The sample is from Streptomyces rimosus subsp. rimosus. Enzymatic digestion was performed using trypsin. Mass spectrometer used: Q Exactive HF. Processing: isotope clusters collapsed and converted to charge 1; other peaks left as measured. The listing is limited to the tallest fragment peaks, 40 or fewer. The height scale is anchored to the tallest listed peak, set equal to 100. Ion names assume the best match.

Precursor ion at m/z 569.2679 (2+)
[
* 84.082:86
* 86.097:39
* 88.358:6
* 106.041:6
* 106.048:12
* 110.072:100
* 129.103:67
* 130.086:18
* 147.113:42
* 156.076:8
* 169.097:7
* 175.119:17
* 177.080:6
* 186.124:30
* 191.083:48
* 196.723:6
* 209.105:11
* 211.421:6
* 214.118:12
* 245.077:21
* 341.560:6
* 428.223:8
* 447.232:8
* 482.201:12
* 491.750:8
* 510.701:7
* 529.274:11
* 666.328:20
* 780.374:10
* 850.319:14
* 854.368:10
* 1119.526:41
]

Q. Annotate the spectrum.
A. 147.11 [y(1) +K] | 428.22 [y(4) +GSH] | 529.27 [y(5) +T] | 666.33 [y(6) +H] | 780.37 [y(7) +N] | 447.23 [y(8)++ +L] | 245.08 [b(2) +ED] | 854.37 [b(8)] | 129.10 [y(1)-H2O] | 130.09 [y(1)-NH3] | 84.08 [imm. K-NH3] | 86.10 [imm. L/I] | 110.07 [imm. H]

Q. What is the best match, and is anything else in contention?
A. {"EDLNHTGSHK": "near certain, 99%"}

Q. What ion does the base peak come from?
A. You are looking at imm. H at m/z 110.072, which corresponds to the immonium ion of histidine.

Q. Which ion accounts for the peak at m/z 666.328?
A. mz=666.328; ion=y(6); description=the last 6 residues (HTGSHK), charge 1+

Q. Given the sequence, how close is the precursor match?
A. Referenced to the computed m/z of 569.2678, the error is +0.2 ppm.